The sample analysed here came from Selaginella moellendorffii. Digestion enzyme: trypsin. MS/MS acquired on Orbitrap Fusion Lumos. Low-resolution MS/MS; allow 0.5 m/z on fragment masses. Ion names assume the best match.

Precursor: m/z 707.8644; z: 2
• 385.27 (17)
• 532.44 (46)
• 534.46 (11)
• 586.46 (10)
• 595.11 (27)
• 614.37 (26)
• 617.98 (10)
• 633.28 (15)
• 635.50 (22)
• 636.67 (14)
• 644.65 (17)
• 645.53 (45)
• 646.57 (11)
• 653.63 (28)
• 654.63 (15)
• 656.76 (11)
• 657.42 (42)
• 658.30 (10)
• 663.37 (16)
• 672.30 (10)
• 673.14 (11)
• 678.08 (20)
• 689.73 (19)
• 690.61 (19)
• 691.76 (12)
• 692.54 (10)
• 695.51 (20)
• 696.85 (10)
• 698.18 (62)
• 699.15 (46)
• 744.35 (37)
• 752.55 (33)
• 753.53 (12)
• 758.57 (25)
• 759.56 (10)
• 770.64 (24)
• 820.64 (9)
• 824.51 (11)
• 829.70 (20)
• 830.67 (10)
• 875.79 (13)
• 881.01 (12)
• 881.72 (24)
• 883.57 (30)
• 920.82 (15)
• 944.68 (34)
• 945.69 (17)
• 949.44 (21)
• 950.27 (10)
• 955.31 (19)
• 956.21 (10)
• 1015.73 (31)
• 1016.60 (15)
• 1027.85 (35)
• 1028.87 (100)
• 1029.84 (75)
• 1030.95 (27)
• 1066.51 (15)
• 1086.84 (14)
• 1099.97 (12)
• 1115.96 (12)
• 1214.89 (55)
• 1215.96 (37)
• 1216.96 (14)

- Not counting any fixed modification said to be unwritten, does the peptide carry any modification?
  None to report.

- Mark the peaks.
  532.44 y4, 645.53 y5, 758.57 y6, 829.70 y7, 944.68 y8, 1015.73 y9, 1086.84 y10, 586.46 b7, 657.42 b8, 770.64 b9, 883.57 b10, 752.55 b9-H2O, 646.57 y5 M+1, 658.30 b8 M+1, 753.53 b9-H2O M+1, 759.56 y6 M+1, 830.67 y7 M+1, 945.69 y8 M+1, 1016.60 y9 M+1

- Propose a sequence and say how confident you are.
  AAADAADALIDLER - 99%

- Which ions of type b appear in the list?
  b7, b8, b9 and b10.

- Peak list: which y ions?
  y4, y5, y6, y7, y8, y9 and y10.

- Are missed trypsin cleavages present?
  None were missed.

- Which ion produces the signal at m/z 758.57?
  The ion y6 accounts for m/z 758.57: the last 6 residues (LIDLER), charge 1+.